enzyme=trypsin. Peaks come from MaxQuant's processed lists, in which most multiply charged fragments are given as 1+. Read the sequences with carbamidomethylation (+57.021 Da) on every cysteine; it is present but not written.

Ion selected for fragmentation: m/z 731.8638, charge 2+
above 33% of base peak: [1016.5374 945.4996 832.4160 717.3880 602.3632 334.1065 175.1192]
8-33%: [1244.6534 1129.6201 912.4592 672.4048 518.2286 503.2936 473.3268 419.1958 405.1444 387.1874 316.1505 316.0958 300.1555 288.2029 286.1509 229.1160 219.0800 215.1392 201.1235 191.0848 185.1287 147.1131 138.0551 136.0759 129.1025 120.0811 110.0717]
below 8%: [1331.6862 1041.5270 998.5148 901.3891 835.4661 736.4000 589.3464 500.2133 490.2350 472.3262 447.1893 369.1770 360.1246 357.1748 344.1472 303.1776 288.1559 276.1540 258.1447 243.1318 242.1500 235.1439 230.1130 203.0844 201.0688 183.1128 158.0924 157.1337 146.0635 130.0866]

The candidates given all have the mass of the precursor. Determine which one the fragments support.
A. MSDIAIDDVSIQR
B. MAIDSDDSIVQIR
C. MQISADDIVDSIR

Result: A, MSDIAIDDVSIQR.

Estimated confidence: 99%
Peaks accounted for:
175.1192,y1
303.1776,y2
503.2936,y4
602.3632,y5
717.3880,y6
832.4160,y7
945.4996,y8
1016.5374,y9
1129.6201,y10
1244.6534,y11
1331.6862,y12
219.0800,b2
334.1065,b3
447.1893,b4
518.2286,b5
158.0924,y1-NH3
286.1509,y2-NH3
201.0688,b2-H2O
316.0958,b3-H2O
500.2133,b5-H2O
191.0848,a2
419.1958,a4
490.2350,a5
157.1337,int IA-CO
183.1128,int SI-H2O
185.1287,int IA
201.1235,int SI
229.1160,int DI
242.1500,int IQ
300.1555,int DIA
316.1505,int SDI
344.1472,int IDD
387.1874,int SDIA